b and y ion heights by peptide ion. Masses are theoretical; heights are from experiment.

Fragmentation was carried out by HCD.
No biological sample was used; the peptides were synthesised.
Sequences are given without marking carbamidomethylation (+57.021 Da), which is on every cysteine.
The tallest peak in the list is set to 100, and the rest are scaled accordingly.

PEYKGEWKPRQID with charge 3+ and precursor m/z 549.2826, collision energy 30
134.045 10 y1
227.103 27 b2
314.674 7 y5^2+
378.722 7 y6^2+
390.166 7 b3
445.706 3 b7^2+
471.761 20 y7^2+
509.753 37 b8^2+
518.261 3 b4
564.793 10 y9^2+
628.341 100 y5
628.841 17 y10^2+
636.330 3 b10^2+
700.359 7 b11^2+
704.325 17 b6
710.373 50 y11^2+
756.436 10 y6
756.902 3 b12^2+
774.894 50 y12^2+
890.404 13 b7
942.516 3 y7
1128.580 7 y9

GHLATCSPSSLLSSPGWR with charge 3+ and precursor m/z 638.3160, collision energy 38
175.119 18 y1
195.088 23 b2
258.140 10 y4^2+
308.172 27 b3
361.198 3 y2
379.209 10 b4
418.220 4 y3
480.257 12 b5
515.273 41 y4
602.305 33 y5
640.287 10 b6
689.337 100 y6
727.319 33 b7
802.421 56 y7
915.505 12 y8
998.436 9 b10
1002.537 9 y9
1089.569 7 y10
1111.520 3 b11

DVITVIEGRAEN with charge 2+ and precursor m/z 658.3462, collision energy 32
133.061 9 y1
215.103 41 b2
328.187 16 b3
394.698 3 y7^2+
429.234 17 b4
489.242 3 y4
528.303 4 b5
546.263 35 y5
675.306 45 y6
788.390 100 y7
887.458 39 y8
983.552 4 b9
988.506 60 y9
1101.590 10 y10
1183.632 6 b11